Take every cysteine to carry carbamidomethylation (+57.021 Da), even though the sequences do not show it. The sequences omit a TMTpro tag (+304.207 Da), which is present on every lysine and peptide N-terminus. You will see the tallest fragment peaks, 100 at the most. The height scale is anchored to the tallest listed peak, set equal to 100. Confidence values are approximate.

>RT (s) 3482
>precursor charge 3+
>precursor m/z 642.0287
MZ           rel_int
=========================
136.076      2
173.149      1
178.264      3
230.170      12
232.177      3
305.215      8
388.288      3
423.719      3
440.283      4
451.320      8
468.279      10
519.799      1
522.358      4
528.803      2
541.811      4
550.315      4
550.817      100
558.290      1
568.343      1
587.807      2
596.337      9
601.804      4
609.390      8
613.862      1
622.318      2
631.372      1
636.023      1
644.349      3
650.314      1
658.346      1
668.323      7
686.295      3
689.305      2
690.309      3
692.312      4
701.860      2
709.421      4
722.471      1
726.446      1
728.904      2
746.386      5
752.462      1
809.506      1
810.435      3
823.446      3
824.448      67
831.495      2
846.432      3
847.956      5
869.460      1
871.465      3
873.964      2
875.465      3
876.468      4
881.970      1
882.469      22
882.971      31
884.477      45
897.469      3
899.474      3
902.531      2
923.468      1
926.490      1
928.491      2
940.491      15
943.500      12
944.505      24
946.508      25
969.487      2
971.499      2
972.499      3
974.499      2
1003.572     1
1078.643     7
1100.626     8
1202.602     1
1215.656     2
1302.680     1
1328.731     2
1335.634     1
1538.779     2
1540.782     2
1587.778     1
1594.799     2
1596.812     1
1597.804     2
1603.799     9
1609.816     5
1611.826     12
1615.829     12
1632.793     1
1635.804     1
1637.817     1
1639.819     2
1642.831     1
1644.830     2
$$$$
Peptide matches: not identified
Observed mass: 1923.064 Da

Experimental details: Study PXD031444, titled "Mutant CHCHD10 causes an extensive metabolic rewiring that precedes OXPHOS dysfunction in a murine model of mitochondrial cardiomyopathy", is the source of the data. The sample analysed here came from Mus musculus. Digestion: trypsin. For these measurements the instrument was Orbitrap Fusion Lumos and fragmentation was done by HCD.